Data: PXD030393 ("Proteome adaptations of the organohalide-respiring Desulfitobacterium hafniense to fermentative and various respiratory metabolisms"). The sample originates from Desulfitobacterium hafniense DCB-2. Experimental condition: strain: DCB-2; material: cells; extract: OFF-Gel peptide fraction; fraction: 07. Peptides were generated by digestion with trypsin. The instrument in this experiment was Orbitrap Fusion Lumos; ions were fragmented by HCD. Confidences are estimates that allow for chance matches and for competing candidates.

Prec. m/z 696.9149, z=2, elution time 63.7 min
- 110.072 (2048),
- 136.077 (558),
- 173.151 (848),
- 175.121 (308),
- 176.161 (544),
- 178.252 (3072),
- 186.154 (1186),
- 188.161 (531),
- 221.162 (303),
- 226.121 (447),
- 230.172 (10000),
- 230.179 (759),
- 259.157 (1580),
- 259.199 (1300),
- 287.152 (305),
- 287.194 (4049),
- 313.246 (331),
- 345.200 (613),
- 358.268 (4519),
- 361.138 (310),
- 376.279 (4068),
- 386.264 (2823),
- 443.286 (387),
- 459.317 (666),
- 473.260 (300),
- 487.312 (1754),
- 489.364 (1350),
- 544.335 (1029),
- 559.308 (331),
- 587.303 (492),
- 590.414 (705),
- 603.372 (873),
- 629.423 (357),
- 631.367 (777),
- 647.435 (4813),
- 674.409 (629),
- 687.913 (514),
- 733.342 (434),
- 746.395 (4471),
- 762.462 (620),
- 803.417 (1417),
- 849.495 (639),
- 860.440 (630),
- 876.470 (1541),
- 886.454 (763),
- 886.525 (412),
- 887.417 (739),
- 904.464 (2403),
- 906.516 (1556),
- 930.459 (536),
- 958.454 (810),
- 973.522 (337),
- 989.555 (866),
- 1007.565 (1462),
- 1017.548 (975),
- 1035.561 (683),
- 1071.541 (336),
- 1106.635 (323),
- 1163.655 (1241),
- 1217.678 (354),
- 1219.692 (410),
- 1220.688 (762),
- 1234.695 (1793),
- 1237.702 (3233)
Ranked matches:
1) [TMT6plex]-GVTGSDGTLK[TMT6plex]: very strong
Chemical formula: C54[13C]8H107N13[15N]2O20
Calculated mass: 1391.8026 Da
Precursor error: +9.1 ppm
Explained intensity: 67%
Protein: LPXTG-motif cell wall anchor domain protein (Dhaf_4303, B8FUN8)
Position in protein: 1199-1208
Species: Desulfitobacterium hafniense
Observed mass: 1391.815 Da
Residues whose order the peaks leave open: none
Peak labels: 376.279: y1; 489.364: y2; 590.414: y3; 647.435: y4; 762.462: y5; 849.495: y6; 906.516: y7; 1007.565: y8; 1106.635: y9; 287.194: b1; 386.264: b2; 487.312: b3; 544.335: b4; 631.367: b5; 746.395: b6; 803.417: b7; 904.464: b8; 1017.548: b9; 629.423: y4-H2O; 989.555: y8-H2O; 886.454: b8-H2O; 259.199: a1; 358.268: a2; 459.317: a3; 603.372: a5; 876.470: a8; 687.913: precursor-H2O 2+; 361.138: int TGSD; 230.172: whole tag